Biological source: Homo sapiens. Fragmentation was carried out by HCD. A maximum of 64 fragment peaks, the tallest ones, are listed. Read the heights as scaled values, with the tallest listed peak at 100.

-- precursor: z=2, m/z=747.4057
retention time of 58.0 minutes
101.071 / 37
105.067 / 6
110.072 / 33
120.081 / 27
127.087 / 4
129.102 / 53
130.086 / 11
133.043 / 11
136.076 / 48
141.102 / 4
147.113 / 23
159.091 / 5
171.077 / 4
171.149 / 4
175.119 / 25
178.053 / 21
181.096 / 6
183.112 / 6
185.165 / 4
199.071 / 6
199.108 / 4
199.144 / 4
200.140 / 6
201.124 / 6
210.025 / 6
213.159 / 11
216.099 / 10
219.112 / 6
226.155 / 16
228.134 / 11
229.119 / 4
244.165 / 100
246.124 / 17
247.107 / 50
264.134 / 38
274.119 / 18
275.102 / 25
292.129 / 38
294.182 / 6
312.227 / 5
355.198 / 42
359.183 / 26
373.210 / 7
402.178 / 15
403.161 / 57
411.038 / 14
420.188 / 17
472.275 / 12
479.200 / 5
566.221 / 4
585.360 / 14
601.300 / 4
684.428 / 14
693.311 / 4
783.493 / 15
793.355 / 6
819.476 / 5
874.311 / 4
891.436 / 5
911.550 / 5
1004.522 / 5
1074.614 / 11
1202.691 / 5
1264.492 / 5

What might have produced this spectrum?
QYQYQVVLVEPK
Certainty: very strong
Other candidates: none

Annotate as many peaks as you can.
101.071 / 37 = a1
105.067 / 6 = none
110.072 / 33 = none
120.081 / 27 = none
127.087 / 4 = none
129.102 / 53 = y1-H2O
130.086 / 11 = y1-NH3
133.043 / 11 = none
136.076 / 48 = immonium Y
141.102 / 4 = none
147.113 / 23 = y1
159.091 / 5 = none
171.077 / 4 = none
171.149 / 4 = internal-VV-CO
175.119 / 25 = none
178.053 / 21 = none
181.096 / 6 = none
183.112 / 6 = none
185.165 / 4 = internal-VL-CO
199.071 / 6 = none
199.108 / 4 = none
199.144 / 4 = internal-VV
200.140 / 6 = internal-QV-CO
201.124 / 6 = internal-VE-CO
210.025 / 6 = none
213.159 / 11 = internal-VL
216.099 / 10 = none
219.112 / 6 = none
226.155 / 16 = y2-H2O
228.134 / 11 = internal-QV
229.119 / 4 = internal-VE
244.165 / 100 = y2
246.124 / 17 = none
247.107 / 50 = none
264.134 / 38 = a2
274.119 / 18 = b2-H2O
275.102 / 25 = b2-NH3
292.129 / 38 = b2
294.182 / 6 = none
312.227 / 5 = internal-VVL
355.198 / 42 = y3-H2O
359.183 / 26 = none
373.210 / 7 = y3
402.178 / 15 = b3-H2O
403.161 / 57 = b3-NH3
411.038 / 14 = none
420.188 / 17 = b3
472.275 / 12 = y4
479.200 / 5 = none
566.221 / 4 = b4-NH3
585.360 / 14 = y5
601.300 / 4 = none
684.428 / 14 = y6
693.311 / 4 = b5-H2O
783.493 / 15 = y7
793.355 / 6 = b6-NH3
819.476 / 5 = none
874.311 / 4 = none
891.436 / 5 = b7-H2O
911.550 / 5 = y8
1004.522 / 5 = b8-H2O
1074.614 / 11 = y9
1202.691 / 5 = y10
1264.492 / 5 = none

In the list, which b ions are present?
b2 and b3.

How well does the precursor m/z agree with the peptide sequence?
The theoretical m/z is 747.4036, which gives an error of +2.9 ppm.

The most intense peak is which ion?
m/z 244.165 is labelled y2, which refers to the last 2 residues (PK), charge 1+.

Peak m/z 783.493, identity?
The ion at m/z 783.493 is y7, corresponding to the last 7 residues (VVLVEPK), charge 1+.